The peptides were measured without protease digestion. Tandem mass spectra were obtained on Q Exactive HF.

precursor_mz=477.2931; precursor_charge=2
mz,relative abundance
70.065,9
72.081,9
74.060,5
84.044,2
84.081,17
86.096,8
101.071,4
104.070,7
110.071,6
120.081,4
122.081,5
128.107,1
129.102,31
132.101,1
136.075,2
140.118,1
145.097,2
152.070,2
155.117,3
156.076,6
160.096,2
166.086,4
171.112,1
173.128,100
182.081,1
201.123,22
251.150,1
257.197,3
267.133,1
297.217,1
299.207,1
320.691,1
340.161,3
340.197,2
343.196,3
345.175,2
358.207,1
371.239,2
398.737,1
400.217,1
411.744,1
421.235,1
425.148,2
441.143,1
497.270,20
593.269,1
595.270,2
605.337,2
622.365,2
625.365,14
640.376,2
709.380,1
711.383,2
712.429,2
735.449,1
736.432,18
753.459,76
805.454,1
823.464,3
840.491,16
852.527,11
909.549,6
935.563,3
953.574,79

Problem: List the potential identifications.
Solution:
1. TVKKPGPNL, 99%

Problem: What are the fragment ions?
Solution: 173.128: a2; 953.574: parent; 753.459: y7; 201.123: b2; 497.270: y5; 736.432: y7-NH3; 84.081: immonium K-NH3; 625.365: y6; 852.527: y8; 70.065: immonium P; 72.081: immonium V; 86.096: immonium L/I; 74.060: a1; 343.196: y3; 257.197: internal KK; 805.454: b8-NH3; 132.101: y1; 411.744: b8++; 400.217: y4